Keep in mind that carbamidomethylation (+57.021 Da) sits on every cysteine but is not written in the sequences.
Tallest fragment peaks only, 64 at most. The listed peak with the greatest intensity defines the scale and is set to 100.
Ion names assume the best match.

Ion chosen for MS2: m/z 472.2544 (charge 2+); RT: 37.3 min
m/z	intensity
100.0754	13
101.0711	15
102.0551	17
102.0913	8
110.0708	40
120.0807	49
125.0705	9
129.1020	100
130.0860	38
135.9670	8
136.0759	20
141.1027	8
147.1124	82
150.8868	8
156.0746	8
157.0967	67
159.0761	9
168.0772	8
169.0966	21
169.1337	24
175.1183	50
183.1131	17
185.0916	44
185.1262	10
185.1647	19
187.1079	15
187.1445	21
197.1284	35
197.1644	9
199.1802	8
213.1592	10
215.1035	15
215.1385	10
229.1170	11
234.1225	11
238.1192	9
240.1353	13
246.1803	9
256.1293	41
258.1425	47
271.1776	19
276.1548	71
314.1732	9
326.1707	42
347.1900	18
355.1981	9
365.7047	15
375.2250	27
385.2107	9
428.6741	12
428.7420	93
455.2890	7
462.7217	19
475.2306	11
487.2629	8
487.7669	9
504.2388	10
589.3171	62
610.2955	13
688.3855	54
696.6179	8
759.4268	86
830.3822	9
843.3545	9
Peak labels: [(129.1020, "y1-H2O"), (428.7420, "y8 2+"), (759.4268, "y7"), (147.1124, "y1"), (276.1548, "y2"), (157.0967, "a2"), (589.3171, "y5"), (688.3855, "y6"), (258.1425, "y2-H2O"), (185.0916, "b2"), (256.1293, "b3"), (130.0860, "y1-NH3"), (169.0966, "int(PA)"), (185.1647, "int(VL-CO)"), (347.1900, "y3"), (102.0551, "immonium E"), (213.1592, "int(VL)"), (355.1981, "b4"), (238.1192, "b3-H2O"), (141.1027, "int(PA-CO)")]
Rank 1: SPAVLEAEK
P(correct): 0.99
Modifications: none | Precursor mass error: -8.4 ppm | Explained intensity: 57% | Backbone bonds with an ion: 7 of 8 | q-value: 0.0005 | Residues whose order the peaks leave open: L5-E6

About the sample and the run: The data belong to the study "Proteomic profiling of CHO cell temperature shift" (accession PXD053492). The biological material was derived from Cricetulus griseus. Peptides were produced with trypsin as the protease. Instrument used: Orbitrap Eclipse. Fragmentation used: HCD.